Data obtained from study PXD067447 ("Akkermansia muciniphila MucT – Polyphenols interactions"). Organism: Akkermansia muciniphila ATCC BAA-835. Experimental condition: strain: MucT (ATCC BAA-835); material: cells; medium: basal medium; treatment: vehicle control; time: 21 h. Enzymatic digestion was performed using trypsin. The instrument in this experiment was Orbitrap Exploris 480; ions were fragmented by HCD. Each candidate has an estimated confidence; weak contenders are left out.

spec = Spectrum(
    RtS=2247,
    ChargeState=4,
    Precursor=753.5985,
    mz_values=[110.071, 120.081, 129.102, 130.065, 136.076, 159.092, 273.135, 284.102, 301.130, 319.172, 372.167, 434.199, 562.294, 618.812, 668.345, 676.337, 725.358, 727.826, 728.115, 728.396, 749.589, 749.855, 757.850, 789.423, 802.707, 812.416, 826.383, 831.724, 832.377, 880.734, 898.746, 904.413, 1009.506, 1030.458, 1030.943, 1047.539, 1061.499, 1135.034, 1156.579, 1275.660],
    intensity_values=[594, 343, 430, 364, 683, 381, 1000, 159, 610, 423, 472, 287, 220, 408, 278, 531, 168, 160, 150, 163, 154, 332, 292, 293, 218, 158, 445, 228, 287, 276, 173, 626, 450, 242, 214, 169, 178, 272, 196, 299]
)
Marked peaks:
319.172 y3+
434.199 y4+
562.294 y5+
676.337 y6+
789.423 y7+
1009.506 y9+
1156.579 y10+
757.850 y13++
826.383 y14++
1061.499 y18++
1135.034 y19++
802.707 y20+++
831.724 y21+++
880.734 y22+++
904.413 y23+++
301.130 b2+
372.167 b3+
1030.458 b17++
284.102 b2-NH3+
273.135 a2+
110.071 immonium H
120.081 immonium F
136.076 immonium Y
159.092 immonium W
Possible peptides: {"NWAFSHFQDVQHGDWFGYLNKDGSR": "near certain, 99%"}
Modified residues: none
Molecular formula: C138H183N39O39
Intensity explained: 71%
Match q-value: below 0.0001
Protein: N-acylglucosamine 2-epimerase (Amuc_1947, B2UNP4)
Position in protein: 340-364
Organism: Akkermansia muciniphila
Measured neutral mass: 3010.365 Da